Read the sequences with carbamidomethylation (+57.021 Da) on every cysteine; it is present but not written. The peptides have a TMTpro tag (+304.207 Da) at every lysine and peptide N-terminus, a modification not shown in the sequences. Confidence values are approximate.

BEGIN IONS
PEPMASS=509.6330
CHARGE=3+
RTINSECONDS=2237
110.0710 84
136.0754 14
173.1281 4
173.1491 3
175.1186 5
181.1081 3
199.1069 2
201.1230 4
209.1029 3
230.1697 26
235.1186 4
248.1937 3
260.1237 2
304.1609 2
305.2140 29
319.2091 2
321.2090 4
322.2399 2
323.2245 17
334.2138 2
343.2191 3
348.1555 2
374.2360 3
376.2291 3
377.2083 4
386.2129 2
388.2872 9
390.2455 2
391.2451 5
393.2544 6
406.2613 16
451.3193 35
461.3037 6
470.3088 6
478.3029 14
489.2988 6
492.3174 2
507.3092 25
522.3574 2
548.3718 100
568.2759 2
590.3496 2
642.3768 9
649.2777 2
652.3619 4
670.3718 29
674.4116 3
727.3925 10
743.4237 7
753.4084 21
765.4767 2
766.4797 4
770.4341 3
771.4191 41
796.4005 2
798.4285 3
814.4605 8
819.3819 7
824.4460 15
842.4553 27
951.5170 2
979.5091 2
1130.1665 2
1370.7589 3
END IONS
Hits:
  TTYTAHPK	99%
Elemental formula: C57[13C]14H113N13[15N]4O19
Monoisotopic mass: 1525.8750 Da
Share of listed intensity explained: 72%
Bonds covered: 7 of 7
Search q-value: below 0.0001
Protein: Hepatocyte growth factor-regulated tyrosine kinase substrate (Hgs, Q99LI8)
Taxon: Mus musculus
Neutral mass: 1525.877 Da
Annotation: Imm-H 110.0710; Imm-Y 136.0754; internal-AH-CO 181.1081; internal-AH 209.1029; internal-HP 235.1186; intact tag 305.2140; y3 2+ 343.2191; b1 406.2613; y1 451.3193; b2-H2O 489.2988; b2 507.3092; y2 548.3718; a3 642.3768; b3-H2O 652.3619; b3 670.3718; a4 743.4237; b4-H2O 753.4084; b4 771.4191; a5 814.4605; b5-H2O 824.4460; b5 842.4553; a6 951.5170; b6 979.5091

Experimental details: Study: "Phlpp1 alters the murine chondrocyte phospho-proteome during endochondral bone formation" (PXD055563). Origin (species): Mus musculus. Conditions of this sample: material: chondrocytes; extract: total protein (unenriched); fraction: 09. The enzyme used for digestion was trypsin. Instrument of acquisition: Orbitrap Fusion Lumos.